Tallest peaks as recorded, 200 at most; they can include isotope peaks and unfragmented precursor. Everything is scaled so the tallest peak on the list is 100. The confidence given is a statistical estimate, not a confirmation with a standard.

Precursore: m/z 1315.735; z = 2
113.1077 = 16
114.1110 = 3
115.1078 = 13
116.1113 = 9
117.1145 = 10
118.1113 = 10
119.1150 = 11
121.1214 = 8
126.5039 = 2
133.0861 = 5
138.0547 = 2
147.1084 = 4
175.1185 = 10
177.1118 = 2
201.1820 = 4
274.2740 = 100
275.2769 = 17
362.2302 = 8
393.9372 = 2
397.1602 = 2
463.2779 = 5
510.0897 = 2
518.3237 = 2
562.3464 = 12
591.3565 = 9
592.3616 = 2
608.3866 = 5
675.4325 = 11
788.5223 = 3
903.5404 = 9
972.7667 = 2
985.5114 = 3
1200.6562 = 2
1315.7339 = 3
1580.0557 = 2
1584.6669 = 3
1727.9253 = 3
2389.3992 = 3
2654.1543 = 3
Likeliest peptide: (itraq8)-GTVLLDLQETSLAGVANQLLDR (probable, 90%)
Modified residues: an iTRAQ 8-plex tag on the N-terminus
Matched intensity: 45%
Backbone bonds with an ion: 7 of 21
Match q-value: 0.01
Source protein: Band 3 anion transport protein (SLC4A1, P02730)
Location: 117-138
Organism: Homo sapiens
Measured neutral mass: 2629.455 Da
Residues the ladder does not order: L7-D21
Peak annotations:
113.1077,tag reporter
115.1078,tag reporter
562.3464,b3
675.4325,b4
119.1150,tag reporter
118.1113,tag reporter
117.1145,tag reporter
175.1185,y1
116.1113,tag reporter
903.5404,b6
362.2302,b1
121.1214,tag reporter
463.2779,b2
114.1110,tag reporter
1315.7339,prec++
1727.9253,y16
788.5223,b5

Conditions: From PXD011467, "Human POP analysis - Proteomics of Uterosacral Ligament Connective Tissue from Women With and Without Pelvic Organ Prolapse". The biological source of the sample is Homo sapiens. Tissue ground in liquid nitrogen, extracted in SDS/DTT/Tris buffer at 95 °C with sonication, tryptic digestion, iTRAQ labelling, LC-MS/MS on a Q Exactive. Sample conditions: material: uterosacral ligament connective tissue. The proteins were cleaved with trypsin. Instrument used: Q Exactive.